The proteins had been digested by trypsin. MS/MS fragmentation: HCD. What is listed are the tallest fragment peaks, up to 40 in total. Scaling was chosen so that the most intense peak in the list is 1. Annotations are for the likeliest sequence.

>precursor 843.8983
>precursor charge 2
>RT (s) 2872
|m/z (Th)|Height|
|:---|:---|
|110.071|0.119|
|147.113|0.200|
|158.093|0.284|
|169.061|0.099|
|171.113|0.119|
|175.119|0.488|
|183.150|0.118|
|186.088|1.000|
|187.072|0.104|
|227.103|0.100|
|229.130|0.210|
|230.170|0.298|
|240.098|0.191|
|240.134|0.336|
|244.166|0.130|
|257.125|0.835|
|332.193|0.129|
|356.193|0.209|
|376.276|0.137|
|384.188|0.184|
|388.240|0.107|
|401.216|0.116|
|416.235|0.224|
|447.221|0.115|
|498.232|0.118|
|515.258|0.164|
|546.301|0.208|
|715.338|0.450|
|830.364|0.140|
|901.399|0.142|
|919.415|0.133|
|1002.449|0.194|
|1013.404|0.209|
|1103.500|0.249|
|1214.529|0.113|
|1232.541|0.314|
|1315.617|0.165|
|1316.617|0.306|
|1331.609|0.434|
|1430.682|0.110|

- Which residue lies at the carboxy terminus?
  Arginine, symbol R.

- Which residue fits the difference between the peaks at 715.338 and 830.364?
  The peaks are 115.026 apart, matching aspartate (D) with residue mass 115.027.

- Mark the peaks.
  y1 = 175.119; y3 = 401.216; y4 = 515.258; y6 = 715.338; y7 = 830.364; y8 = 901.399; y9 = 1002.449; y10 = 1103.500; y11 = 1232.541; y12 = 1331.609; y13 = 1430.682; b2 = 186.088; b3 = 257.125; b4 = 356.193; y3-NH3 = 384.188; y4-NH3 = 498.232; y11-H2O = 1214.529; b2-NH3 = 169.061; b3-NH3 = 240.098; a2 = 158.093; a3 = 229.130; internal-AV = 171.113; internal-AD = 187.072; internal-PE = 227.103

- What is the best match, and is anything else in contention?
  #1 NAAVVETTADAENPER 99%

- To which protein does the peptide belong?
  RE67480p (CG5116, Q8SYD1), residues 490 to 505 (shared; other genes: 1).

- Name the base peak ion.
  It is b2 at m/z 186.088: the first 2 residues (NA), charge 1+.